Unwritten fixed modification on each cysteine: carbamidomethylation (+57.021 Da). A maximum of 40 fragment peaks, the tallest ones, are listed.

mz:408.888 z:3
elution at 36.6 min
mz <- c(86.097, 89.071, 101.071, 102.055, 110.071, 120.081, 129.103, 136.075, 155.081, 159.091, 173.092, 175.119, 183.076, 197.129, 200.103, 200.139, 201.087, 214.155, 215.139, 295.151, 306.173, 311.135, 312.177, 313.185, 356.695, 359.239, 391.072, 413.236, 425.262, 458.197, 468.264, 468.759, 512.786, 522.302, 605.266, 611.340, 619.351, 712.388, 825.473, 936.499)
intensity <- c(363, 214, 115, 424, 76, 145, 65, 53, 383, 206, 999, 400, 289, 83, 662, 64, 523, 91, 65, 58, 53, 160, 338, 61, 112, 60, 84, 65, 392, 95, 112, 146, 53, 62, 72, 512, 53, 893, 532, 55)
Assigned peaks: 86.097 is Imm-L/I, 101.071 is Imm-Q, 102.055 is Imm-E, 110.071 is Imm-H, 159.091 is Imm-W, 173.092 is a(2), 175.119 is y(1), 183.076 is b(2)-H2O, 197.129 is int(IT-H2O), 200.103 is int(AQ), 201.087 is b(2), 215.139 is int(IT), 295.151 is y(2)-NH3, 306.173 is y(4)^2, 312.177 is y(2), 313.185 is int(AQI), 356.695 is y(5)^2, 413.236 is y(6)^2, 425.262 is y(3), 468.264 is y(7)-H2O^2, 468.759 is y(7)-NH3^2, 512.786 is y(8)^2, 611.340 is y(4), 712.388 is y(5), 825.473 is y(6), 936.499 is y(7)-NH3
Ranking:
#1 AEAQITWLHR [firm, 99%]
Monoisotopic mass: 1223.6411 Da | Explained intensity: 83% | Cleavages seen: 7 of 9 | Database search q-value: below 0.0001 | Protein: Siderophore-interacting protein (RAM_34115, A0A9R0UBX9) | Location: 169-178 | Order not fixed by the main ion series: A1-E2, A3-Q4

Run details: Derived from Amycolatopsis mediterranei S699. Sample details: material: cells. The enzyme used for digestion was trypsin. Mass spectrometer: Q Exactive.